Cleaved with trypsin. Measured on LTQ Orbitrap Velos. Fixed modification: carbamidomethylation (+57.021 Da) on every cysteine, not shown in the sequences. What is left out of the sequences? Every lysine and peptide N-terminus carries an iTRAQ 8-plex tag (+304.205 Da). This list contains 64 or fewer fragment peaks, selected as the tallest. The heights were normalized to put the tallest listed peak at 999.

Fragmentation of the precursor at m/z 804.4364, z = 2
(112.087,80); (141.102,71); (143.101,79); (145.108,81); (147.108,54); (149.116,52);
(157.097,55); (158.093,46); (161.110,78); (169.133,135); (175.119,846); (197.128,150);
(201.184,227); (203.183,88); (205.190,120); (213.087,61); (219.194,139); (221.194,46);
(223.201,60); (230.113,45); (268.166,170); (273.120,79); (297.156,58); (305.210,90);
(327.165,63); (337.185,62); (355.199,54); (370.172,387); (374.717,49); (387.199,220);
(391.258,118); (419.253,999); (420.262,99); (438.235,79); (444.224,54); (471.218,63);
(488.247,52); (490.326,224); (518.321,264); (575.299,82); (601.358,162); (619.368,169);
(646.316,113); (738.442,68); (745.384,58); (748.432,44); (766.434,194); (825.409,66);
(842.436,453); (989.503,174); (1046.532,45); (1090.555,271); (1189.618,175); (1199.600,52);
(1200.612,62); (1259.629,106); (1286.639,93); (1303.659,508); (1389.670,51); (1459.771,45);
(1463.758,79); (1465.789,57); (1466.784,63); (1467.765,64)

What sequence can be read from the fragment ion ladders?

The precursor m/z of 804.4364 at charge 2+ translates to a neutral mass of 1606.858 Da.

y fragments, read from the C-terminus, starting with one water and one proton (19.018):
y1 175.119: +156.101 = R
y3 387.199: +212.080 = a gap, perhaps D + P
y4 488.247: +101.048 = T
y6 646.316: +158.069 = a gap, perhaps A + S, or G + T
y7 745.384: +99.068 = V
y8 842.436: +97.052 = P
y9 989.503: +147.067 = F
y10 1090.555: +101.052 = T
y11 1189.618: +99.063 = V
What remains between the final y ion and the whole peptide (MH+)? 418.25 = N with the terminal +304.21

b-ion series, N-terminus onward, starting at 1.007 (a proton):
b1 419.253: +418.246 = N with the terminal +304.21
b2 518.321: +99.068 = V
b3 619.368: +101.047 = T
b4 766.434: +147.066 = F

So far the sequence reads NVTFPV<158.069>T<212.080>R, with masses in place of the unread parts.

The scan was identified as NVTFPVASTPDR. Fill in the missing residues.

AS weighs 158.069, for the gap of 158.069.
PD weighs 212.080, for the gap of 212.080.
The whole peptide comes to 1606.862 Da, against 1606.858 measured.

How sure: 0.99
Annotated peaks: [(112.09, "immonium R-NH3"), (158.09, "y1-NH3+"), (169.13, "int. PV-CO"), (175.12, "y1+"), (197.13, "int. PV"), (213.09, "int. PD"), (268.17, "int. PVA"), (273.12, "y2-NH3+"), (305.21, "tag ion"), (355.20, "int. PVAS"), (370.17, "y3-NH3+"), (387.20, "y3+"), (391.26, "a1+"), (419.25, "b1+"), (471.22, "y4-NH3+"), (488.25, "y4+"), (490.33, "a2+"), (518.32, "b2+"), (601.36, "b3-H2O+"), (619.37, "b3+"), (646.32, "y6+"), (738.44, "a4+"), (745.38, "y7+"), (748.43, "b4-H2O+"), (766.43, "b4+"), (825.41, "y8-NH3+"), (842.44, "y8+"), (989.50, "y9+"), (1090.56, "y10+"), (1189.62, "y11+")]